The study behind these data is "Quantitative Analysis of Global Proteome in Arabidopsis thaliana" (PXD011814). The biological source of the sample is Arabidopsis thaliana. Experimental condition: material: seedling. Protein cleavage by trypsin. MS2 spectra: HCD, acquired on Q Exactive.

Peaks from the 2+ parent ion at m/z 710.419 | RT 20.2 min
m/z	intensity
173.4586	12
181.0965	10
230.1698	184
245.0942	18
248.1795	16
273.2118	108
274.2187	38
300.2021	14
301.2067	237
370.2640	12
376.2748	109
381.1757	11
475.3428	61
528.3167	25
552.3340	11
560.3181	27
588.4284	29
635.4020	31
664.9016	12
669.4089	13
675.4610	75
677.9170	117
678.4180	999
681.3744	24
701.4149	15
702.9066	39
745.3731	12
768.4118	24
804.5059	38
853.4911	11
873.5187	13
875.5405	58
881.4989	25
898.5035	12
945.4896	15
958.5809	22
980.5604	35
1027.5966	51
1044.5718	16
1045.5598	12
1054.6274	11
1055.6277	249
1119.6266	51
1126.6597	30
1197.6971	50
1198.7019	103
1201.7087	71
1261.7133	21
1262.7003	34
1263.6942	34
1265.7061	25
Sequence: (tmt)-APM(ox)AESLVK(tmt)
Match confidence: high
Modifications: a TMT 6/10/11-plex tag on the N-terminus, oxidation on M3 and a TMT 6/10/11-plex tag on K9
Elemental formula: C57[13C]8H112N12[15N]2O18S
Calculated mass: 1418.8209 Da
Backbone bonds with an ion: 7 of 8
Measured neutral mass: 1418.823 Da
What each peak is: whole tag = 230.1698 | a1 = 273.2118 | b1 = 301.2067 | a2 = 370.2640 | y1 = 376.2748 | y2 = 475.3428 | y8-CH4SO(2+) = 528.3167 | b4-CH4SO = 552.3340 | y8(2+) = 560.3181 | y3 = 588.4284 | y4 = 675.4610 | p-CH4SO(2+) = 678.4180 | b5-CH4SO = 681.3744 | p-H2O(2+) = 701.4149 | b5 = 745.3731 | b6-CH4SO = 768.4118 | y5 = 804.5059 | y6 = 875.5405 | b7 = 945.4896 | y7-CH4SO = 958.5809 | b8-CH4SO = 980.5604 | y8-CH4SO = 1055.6277 | y8 = 1119.6266